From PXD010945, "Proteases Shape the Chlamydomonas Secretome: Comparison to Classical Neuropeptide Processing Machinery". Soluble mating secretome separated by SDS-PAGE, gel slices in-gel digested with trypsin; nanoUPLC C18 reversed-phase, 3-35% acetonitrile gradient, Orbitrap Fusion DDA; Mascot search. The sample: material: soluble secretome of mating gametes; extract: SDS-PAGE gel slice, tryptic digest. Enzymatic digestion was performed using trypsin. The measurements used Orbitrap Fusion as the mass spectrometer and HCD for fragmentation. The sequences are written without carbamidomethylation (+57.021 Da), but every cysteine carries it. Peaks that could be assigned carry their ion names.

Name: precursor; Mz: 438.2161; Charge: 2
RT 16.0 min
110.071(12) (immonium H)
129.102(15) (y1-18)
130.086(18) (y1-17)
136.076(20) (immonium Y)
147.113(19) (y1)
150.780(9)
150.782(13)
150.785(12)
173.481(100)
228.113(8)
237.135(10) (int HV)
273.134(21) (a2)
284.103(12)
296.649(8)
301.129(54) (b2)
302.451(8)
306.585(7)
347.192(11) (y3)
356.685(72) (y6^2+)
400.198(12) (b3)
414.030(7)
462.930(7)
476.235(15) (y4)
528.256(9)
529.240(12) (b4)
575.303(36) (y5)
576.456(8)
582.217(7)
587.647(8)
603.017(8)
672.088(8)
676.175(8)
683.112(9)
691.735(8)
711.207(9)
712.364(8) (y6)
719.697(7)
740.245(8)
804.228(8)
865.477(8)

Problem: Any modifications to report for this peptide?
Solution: No modifications to list.

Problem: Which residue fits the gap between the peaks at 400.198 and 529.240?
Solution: The difference is 129.042, which corresponds to glutamate (E), residue mass 129.043.

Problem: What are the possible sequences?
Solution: {"YHVEAEK": "99%"}